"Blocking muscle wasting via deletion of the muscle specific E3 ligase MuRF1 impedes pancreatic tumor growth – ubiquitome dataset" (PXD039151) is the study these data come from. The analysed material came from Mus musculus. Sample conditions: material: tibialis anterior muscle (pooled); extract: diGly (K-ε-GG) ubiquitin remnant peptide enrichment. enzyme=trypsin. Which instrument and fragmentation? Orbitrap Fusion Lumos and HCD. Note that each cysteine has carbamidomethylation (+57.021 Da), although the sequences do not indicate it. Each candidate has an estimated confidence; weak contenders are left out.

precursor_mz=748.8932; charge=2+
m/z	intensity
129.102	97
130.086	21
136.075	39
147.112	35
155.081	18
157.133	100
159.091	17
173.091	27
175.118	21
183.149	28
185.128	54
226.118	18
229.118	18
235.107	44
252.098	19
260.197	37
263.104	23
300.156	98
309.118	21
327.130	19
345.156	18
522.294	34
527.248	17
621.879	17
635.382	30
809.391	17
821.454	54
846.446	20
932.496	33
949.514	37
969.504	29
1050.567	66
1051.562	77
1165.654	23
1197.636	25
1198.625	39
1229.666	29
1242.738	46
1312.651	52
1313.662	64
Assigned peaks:
147.112,y1 +K
260.197,y2 +L
522.294,y4 +M[+31.9898]V
635.382,y5 +L
821.454,y6 +W
949.514,y7 +Q
1050.567,y8 +T
1197.636,y9 +F
1312.651,y10 +D
185.128,b2 +AL
300.156,b3 +D
129.102,y1-H2O
130.086,y1-NH3
932.496,y7-NH3
157.133,a2
229.118,internal-LD
235.107,internal-DF-CO
263.104,internal-DF
159.091,immonium W
1051.562,y8+i
1313.662,y10+i
Matches:
#1 ALDFTQWLM[+31.9898]VLK: 0.85
Formula: C70H109N15O19S | Calculated mass: 1495.7745 Da | Bonds covered: 9 of 11 | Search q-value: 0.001 | Species: Mus musculus | Neutral mass: 1495.772 Da